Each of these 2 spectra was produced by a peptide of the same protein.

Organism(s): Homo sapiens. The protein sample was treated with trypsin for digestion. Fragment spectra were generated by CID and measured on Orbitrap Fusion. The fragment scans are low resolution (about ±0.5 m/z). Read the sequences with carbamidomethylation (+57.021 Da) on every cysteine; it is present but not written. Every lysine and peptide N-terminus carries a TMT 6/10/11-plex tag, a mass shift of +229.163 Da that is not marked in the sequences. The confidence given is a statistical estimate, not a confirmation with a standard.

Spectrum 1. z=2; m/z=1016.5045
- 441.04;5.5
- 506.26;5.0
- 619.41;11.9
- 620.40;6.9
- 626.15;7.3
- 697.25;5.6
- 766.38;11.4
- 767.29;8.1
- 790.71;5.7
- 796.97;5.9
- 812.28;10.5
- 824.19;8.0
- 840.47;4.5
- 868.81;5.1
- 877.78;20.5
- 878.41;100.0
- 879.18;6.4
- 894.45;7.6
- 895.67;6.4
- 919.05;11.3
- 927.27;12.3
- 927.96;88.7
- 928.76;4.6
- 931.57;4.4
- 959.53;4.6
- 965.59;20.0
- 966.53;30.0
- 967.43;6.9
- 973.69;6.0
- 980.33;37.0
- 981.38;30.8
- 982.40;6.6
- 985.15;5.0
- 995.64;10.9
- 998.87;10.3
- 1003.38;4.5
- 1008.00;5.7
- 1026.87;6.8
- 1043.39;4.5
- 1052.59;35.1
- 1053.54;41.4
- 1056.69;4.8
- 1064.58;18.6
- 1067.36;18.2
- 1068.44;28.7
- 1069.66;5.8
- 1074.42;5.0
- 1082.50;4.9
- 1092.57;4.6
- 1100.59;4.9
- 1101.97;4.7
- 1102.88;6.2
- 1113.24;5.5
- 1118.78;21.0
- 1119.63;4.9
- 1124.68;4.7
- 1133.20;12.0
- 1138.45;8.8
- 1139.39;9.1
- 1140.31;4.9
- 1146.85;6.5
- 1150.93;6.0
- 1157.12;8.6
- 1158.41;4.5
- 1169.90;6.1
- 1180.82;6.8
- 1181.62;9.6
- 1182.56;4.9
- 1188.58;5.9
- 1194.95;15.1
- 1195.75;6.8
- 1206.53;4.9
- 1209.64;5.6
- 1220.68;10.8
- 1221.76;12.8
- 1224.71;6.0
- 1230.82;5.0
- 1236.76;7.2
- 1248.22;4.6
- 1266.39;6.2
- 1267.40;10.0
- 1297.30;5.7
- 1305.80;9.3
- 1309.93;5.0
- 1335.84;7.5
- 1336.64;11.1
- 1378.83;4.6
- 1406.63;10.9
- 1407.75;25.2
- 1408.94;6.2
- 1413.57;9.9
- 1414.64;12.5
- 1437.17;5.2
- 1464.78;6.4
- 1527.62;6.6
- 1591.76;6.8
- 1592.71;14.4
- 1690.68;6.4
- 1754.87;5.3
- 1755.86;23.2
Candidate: LYIFQASPADAGQYVC (confidence 0.99)
Peak labels:
mz,ion
980.33,y9
1052.59,b7
965.59,b6
1067.36,y10
619.41,b3
766.38,b4
1406.63,b11
1220.68,b9
812.28,y7
1413.57,y13
1138.45,y11
894.45,b5
626.15,y5
1591.76,b13
697.25,y6
441.04,y3
1754.87,b14
506.26,b2

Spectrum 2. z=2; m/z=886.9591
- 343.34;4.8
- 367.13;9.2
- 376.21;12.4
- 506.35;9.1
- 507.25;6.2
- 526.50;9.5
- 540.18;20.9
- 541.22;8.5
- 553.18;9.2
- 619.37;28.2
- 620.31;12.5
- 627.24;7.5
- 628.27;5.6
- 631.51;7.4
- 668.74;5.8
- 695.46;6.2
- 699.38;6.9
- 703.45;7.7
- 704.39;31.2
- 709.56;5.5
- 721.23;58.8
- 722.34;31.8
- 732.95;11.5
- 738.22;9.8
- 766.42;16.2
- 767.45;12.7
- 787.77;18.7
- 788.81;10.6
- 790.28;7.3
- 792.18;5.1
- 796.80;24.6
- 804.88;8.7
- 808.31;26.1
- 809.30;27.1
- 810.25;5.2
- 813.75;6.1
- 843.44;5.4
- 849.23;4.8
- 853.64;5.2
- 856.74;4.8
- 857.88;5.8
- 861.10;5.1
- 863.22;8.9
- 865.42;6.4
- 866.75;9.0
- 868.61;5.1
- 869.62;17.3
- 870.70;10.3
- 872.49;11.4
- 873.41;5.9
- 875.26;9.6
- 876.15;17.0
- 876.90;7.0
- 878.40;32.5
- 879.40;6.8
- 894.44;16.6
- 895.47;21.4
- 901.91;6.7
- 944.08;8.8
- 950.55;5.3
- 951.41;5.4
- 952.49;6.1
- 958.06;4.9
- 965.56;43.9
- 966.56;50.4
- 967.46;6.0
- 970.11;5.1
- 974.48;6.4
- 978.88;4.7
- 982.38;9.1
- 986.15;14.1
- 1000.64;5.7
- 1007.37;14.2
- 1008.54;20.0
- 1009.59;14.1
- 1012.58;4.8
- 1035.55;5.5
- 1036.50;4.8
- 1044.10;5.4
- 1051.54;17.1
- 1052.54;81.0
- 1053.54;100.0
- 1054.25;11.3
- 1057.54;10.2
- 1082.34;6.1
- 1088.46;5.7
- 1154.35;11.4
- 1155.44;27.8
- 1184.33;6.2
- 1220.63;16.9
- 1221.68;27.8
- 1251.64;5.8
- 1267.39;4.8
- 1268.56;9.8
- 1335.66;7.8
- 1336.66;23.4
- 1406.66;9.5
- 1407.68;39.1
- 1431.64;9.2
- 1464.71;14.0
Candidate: LYIFQASPADAGQY (confidence 0.99)
Peak labels:
mz,ion
1052.54,b7
721.23,y7
965.56,b6
722.34,y7 isotope
619.37,b3
808.31,y8
1220.63,b9
894.44,b5
766.42,b4
1007.37,y10
620.31,b3 isotope
1154.35,y11
1406.66,b11
553.18,y5
367.13,y3
506.35,b2
1335.66,b10
790.28,y8-H2O
1035.55,b7-NH3
343.34,b1

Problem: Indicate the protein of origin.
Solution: Basement membrane-specific heparan sulfate proteoglycan core protein (HSPG2, P98160).